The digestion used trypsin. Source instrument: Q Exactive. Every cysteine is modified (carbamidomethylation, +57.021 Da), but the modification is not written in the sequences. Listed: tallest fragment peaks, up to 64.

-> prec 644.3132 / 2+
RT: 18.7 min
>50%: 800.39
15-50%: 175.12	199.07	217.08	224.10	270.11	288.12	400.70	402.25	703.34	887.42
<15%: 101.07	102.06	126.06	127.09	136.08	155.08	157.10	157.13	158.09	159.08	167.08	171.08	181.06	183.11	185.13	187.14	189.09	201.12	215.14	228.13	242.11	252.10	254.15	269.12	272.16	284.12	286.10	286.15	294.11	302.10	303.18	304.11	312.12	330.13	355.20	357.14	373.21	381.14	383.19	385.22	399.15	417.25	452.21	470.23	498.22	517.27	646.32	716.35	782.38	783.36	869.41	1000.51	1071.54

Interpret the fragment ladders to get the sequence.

Since the precursor at m/z 644.3132 has charge 2+, its neutral mass is 1286.612 Da.

From the C-terminus, the y series, with water plus one proton (19.018) as its origin:
y1 175.12: +156.10 = R
y2 303.18: +128.06 = Q
y3 402.25: +99.07 = V
y4 517.27: +115.02 = D
y5 646.32: +129.05 = E
y6 703.34: +57.02 = G
y7 800.39: +97.05 = P
y8 887.42: +87.03 = S
y9 1000.51: +113.09 = L/I
y10 1071.54: +71.03 = A
Delta (MH+ - last y): 216.08 = possibly D + T, or E + S (order not shown)

The b series is read from the N-terminus and starts from a proton (1.007):
b2 217.08: +216.07 = possibly D + T, or E + S (order not shown)
b3 288.12: +71.04 = A

These steps get as far as [216.07 Da]ALSPGEDVQR, leaving the gaps open. L = Leu or Ile.

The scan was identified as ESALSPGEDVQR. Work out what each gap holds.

ES weighs 216.075, for the gap of 216.07.
The peptide's calculated mass is 1286.610 Da.

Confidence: very strong, 99%
Peak labels: {"175.12": "y1", "303.18": "y2", "402.25": "y3", "517.27": "y4", "646.32": "y5", "703.34": "y6", "800.39": "y7", "400.70": "y7(2+)", "887.42": "y8", "1000.51": "y9", "1071.54": "y10", "217.08": "b2", "288.12": "b3", "158.09": "y1-17", "286.15": "y2-17", "385.22": "y3-17", "782.38": "y7-18", "783.36": "y7-17", "869.41": "y8-18", "199.07": "b2-18", "270.11": "b3-18", "383.19": "b4-18", "470.23": "b5-18", "102.06": "a1", "189.09": "a2", "127.09": "int. PG-28", "155.08": "int. PG", "157.13": "int. AL-28", "159.08": "int. SA", "183.11": "int. LS-18", "185.13": "int. AL", "201.12": "int. LS", "224.10": "int. SPG-18", "228.13": "int. VQ", "242.11": "int. SPG", "254.15": "int. SAL-18", "272.16": "int. SAL", "284.12": "int. PGE", "302.10": "int. GED", "355.20": "int. LSPG", "399.15": "int. PGED", "498.22": "int. PGEDV", "101.07": "immonium Q"}